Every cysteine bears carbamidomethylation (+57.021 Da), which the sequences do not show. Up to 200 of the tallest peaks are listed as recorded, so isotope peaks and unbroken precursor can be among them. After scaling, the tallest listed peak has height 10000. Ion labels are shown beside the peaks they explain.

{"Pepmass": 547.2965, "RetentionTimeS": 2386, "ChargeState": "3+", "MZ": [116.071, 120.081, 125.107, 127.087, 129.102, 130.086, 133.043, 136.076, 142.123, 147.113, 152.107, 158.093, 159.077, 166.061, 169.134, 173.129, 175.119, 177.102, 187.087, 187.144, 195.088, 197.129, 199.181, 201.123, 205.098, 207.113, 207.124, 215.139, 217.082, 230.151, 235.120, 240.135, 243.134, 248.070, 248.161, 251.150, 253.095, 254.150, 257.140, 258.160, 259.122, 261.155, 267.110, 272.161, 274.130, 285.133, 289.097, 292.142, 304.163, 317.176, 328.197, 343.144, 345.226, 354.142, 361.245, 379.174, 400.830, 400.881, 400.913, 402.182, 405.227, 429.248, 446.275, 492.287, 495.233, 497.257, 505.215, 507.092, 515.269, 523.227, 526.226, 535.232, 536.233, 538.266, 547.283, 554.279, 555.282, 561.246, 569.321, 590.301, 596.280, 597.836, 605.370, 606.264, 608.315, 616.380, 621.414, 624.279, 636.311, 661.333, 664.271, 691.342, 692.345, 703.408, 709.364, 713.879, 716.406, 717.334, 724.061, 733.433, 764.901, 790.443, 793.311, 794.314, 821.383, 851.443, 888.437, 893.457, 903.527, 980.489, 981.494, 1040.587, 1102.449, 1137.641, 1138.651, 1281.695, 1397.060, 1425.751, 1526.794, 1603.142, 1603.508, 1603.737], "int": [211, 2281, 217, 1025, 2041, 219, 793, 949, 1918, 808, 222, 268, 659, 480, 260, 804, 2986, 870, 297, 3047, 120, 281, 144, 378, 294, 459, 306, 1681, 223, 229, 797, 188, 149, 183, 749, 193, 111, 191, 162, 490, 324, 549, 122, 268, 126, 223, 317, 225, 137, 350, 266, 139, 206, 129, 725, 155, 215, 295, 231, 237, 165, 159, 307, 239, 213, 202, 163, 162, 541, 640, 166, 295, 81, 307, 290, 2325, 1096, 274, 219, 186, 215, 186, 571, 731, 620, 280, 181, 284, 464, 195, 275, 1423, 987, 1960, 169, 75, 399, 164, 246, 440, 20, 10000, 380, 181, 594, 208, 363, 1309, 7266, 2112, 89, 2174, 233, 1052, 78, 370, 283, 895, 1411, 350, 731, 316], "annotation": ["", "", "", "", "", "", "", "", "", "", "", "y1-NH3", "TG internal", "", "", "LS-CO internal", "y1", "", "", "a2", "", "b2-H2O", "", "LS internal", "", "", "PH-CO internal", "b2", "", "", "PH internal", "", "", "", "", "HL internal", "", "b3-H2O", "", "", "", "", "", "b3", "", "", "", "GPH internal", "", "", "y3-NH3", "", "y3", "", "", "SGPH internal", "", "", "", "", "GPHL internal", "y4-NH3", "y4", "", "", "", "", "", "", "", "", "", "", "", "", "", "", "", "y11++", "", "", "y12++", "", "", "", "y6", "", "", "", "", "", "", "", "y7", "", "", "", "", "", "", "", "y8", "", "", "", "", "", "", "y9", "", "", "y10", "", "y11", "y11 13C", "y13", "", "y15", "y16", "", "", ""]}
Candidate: ITGSSGPHLSSGLTGLR 0.99
Calculated mass: 1638.8689 Da
Error: -0.8 ppm
Matched intensity: 48%
Bonds covered: 14 of 16
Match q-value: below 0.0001
From protein: HECT-type E3 ubiquitin transferase (A0A3Q0KSC8)

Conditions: The sample derives from Schistosoma mansoni. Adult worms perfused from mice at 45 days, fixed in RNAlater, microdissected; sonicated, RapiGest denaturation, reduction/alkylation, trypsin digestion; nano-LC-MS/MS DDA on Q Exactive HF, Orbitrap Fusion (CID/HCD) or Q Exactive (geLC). Sample details: material: esophageal fragment; time: adult, 45 days after mouse infection. The peptides result from digestion with trypsin.